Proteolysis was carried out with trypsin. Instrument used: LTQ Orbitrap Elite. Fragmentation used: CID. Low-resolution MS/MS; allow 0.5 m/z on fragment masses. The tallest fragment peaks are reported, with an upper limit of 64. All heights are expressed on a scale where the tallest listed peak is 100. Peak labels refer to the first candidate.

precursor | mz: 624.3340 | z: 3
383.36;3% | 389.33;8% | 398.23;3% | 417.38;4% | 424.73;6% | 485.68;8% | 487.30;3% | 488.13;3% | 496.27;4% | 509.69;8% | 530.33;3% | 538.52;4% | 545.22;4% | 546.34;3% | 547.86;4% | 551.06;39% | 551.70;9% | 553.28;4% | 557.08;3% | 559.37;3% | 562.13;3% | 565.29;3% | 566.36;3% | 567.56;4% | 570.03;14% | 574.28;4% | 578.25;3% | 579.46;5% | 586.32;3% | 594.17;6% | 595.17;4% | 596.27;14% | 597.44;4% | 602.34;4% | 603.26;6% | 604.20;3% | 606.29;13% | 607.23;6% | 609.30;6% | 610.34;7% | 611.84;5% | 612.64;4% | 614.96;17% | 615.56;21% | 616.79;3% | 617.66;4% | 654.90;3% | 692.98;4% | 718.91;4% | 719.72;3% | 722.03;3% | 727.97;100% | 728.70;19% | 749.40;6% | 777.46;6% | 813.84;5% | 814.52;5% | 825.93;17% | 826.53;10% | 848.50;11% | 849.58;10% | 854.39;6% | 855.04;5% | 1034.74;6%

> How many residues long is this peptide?
Residue count: 16.

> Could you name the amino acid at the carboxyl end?
Lysine (K)

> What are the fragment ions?
487.30 (y(4)) | 602.34 (y(5) +D) | 614.96 (y(10) 2+) | 727.97 (y(12) 2+ +PE) | 825.93 (y(14) 2+ +PV) | 551.06 (y(14) 3+) | 606.29 (y(10)-NH3 2+ or y(10)-H2O 2+)

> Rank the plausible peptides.
YGPVPEHQTLFDIARK (confidence 0.99)

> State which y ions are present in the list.
y4, y5, y10, y12 and y14.

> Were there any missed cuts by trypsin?
1, on the C-terminal side of R15.

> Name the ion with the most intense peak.
The peak at m/z 727.97 belongs to y(12) 2+, i.e. the last 12 residues (PEHQTLFDIARK), charge 2+.